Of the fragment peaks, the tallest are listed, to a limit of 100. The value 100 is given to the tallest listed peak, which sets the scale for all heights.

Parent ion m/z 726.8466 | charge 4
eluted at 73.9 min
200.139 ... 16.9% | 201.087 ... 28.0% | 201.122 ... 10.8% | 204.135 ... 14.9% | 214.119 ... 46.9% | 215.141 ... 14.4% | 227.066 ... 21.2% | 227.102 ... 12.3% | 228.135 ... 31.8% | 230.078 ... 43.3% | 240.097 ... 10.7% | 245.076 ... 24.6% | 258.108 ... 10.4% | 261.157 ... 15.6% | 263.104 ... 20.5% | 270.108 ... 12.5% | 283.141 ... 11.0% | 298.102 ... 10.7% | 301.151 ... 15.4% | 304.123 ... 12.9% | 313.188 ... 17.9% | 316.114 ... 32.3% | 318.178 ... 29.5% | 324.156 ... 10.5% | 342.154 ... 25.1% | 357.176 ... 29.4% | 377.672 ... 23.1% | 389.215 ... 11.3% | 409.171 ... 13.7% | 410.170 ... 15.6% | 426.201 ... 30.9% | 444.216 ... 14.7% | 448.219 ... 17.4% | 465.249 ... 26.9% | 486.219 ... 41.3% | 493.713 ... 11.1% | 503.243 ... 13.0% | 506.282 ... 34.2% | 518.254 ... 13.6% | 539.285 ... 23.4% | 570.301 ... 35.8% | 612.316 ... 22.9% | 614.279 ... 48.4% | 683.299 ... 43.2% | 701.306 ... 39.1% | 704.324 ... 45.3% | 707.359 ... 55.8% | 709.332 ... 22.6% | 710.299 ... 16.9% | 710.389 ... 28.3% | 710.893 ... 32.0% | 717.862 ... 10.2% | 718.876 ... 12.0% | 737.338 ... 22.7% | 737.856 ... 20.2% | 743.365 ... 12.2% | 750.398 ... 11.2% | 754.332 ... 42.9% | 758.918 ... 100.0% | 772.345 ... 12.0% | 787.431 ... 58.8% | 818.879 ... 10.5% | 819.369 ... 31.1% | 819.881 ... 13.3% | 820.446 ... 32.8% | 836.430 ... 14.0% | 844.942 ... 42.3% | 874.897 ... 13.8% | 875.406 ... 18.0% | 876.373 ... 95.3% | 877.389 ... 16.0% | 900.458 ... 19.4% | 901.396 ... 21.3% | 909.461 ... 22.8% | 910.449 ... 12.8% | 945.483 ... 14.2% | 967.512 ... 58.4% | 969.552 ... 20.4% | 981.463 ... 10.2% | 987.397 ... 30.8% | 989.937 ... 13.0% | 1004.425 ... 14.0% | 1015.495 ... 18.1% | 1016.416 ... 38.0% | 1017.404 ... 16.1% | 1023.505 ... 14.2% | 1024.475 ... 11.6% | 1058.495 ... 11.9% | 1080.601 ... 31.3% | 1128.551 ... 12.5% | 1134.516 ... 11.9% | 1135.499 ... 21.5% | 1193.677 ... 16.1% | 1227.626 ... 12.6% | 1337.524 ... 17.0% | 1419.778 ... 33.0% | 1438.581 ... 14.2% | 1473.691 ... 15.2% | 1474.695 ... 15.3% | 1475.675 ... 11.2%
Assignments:
570.301 → y6
707.359 → y7
820.446 → y8
967.512 → y9
1080.601 → y10
1193.677 → y11
1419.778 → y13
710.389 → y13²⁺
758.918 → y14²⁺
506.282 → y14³⁺
787.431 → y15²⁺
844.942 → y16²⁺
909.461 → y17²⁺
228.135 → b2
357.176 → b3
486.219 → b4
614.279 → b5
701.306 → b6
772.345 → b7
901.396 → b8
1016.416 → b9
201.122 → y2-NH3
750.398 → y14-NH3²⁺
836.430 → y16-NH3²⁺
900.458 → y17-H2O²⁺
1058.495 → y20-NH3²⁺
683.299 → b6-H2O
754.332 → b7-H2O
200.139 → a2
201.087 → int. AE
227.066 → int. ED-H2O
227.102 → int. PE
240.097 → int. EQ-H2O
245.076 → int. ED
258.108 → int. EQ
270.108 → int. DGP
298.102 → int. GEE-H2O
316.114 → int. GEE
324.156 → int. PPE
710.893 → y13²⁺ 13C
Sequences that fit:
- [+57.0215]-IGEEQSAEDAEDGPPELLFIHGGHTAK: 0.70
Precursor neutral mass: 2903.357 Da

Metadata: Source organism: Homo sapiens. Urea denaturation and sonication, DTT reduction, iodoacetamide alkylation, LysC/trypsin overnight digestion, C18 StageTip cleanup; label-free LC-MS/MS on Orbitrap instruments. Recorded for this sample: time: 7 h; method: label-free. Digestion enzyme: trypsin. The technique used to fragment the peptides was HCD.